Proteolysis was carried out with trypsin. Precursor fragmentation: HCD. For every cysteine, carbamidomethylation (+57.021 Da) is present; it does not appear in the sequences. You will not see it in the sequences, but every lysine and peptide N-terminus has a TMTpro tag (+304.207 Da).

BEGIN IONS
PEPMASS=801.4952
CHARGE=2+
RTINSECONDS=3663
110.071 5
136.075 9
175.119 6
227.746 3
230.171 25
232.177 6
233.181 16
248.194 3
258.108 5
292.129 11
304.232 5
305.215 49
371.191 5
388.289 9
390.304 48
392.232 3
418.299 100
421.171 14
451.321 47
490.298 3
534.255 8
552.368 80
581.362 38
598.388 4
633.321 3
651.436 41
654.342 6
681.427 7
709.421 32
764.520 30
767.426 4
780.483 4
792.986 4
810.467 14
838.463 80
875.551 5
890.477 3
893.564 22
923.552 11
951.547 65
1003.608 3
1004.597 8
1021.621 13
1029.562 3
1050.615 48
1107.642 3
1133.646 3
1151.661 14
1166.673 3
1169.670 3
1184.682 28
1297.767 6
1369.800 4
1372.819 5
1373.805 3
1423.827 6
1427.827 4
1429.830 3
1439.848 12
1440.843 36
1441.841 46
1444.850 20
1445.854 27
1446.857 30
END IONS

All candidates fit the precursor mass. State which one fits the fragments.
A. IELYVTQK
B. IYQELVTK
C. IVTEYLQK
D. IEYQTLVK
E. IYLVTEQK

Option B. b and y ions matched in the spectrum: 4 for A, 14 for B, 4 for C, 6 for D and 6 for E.

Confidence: high
Peak annotations:
m/z 136.08: imm. Y
m/z 258.11: int. QE
m/z 292.13: int. YQ
m/z 305.22: cleaved tag
m/z 371.19: int. QEL
m/z 390.30: a1
m/z 418.30: b1
m/z 421.17: int. YQE
m/z 451.32: y1
m/z 534.26: int. YQEL
m/z 552.37: y2
m/z 581.36: b2
m/z 651.44: y3
m/z 681.43: a3
m/z 709.42: b3
m/z 764.52: y4
m/z 792.99: prec-NH3^2+
m/z 810.47: a4
m/z 838.46: b4
m/z 875.55: y5-H2O
m/z 893.56: y5
m/z 923.55: a5
m/z 951.55: b5
m/z 1003.61: y6-H2O
m/z 1004.60: y6-NH3
m/z 1021.62: y6
m/z 1050.62: b6
m/z 1133.65: b7-H2O
m/z 1151.66: b7
m/z 1166.67: y7-H2O
m/z 1184.68: y7